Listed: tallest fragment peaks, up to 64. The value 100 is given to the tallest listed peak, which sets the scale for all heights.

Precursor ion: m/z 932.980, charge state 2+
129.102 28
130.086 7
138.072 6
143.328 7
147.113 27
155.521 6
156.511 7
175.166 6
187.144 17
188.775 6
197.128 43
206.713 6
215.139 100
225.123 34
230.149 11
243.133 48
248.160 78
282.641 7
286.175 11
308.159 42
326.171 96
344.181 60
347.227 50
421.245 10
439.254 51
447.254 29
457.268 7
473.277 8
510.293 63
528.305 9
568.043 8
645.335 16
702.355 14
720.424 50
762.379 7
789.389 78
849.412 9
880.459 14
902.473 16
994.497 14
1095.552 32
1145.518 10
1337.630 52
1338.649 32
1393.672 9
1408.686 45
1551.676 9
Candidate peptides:
1. [Acetyl]-SITIANQTNC[Carbamidomethyl]PLYVTK - highly likely
Mods: acetylation on the N-terminus and carbamidomethylation on C10
Calculated monoisotopic mass: 1863.9400 Da
Bond coverage: 12 of 15
Source protein: Dihydropyrimidinase-related protein 2 (Dpysl2, O08553)
Location: 239-254
Taxon: Mus musculus
Measured neutral mass: 1863.945 Da
Fragment assignments:
ion	m/z
a2	215.139
b3-H2O	326.171
y2	248.160
y4	510.293
b3	344.181
y11	1337.630
b4-H2O	439.254
y6	720.424
y3	347.227
b2	243.133
y12	1408.686
b2-H2O	225.123
y9	1095.552
b12-NH3	1338.649
y1-H2O	129.102
y1	147.113
y8	994.497
y7	880.459
TIA internal	286.175
y2-H2O	230.149
b10	1145.518
b5	528.305
PLYV internal	473.277
b4	457.268
y1-NH3	130.086

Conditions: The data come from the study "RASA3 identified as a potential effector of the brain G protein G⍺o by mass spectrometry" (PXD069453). This one is from Mus musculus. The study asks whether activated Gαo directly binds effector proteins in the brain. Gαo complexes were immunopurified from mouse brain lysates pretreated with GDP or GTPγS, with control IgG immunoprecipitations as negative controls, in triplicate, and analysed by LC-MS/MS to find proteins enriched with active Gαo. Sample details: material: whole brain lysate immunoprecipitate; treatment: control IgG IP; extract: gel plug in-gel tryptic digest. The proteins were cleaved with trypsin. Precursors were fragmented using HCD; instrument: Q Exactive Plus.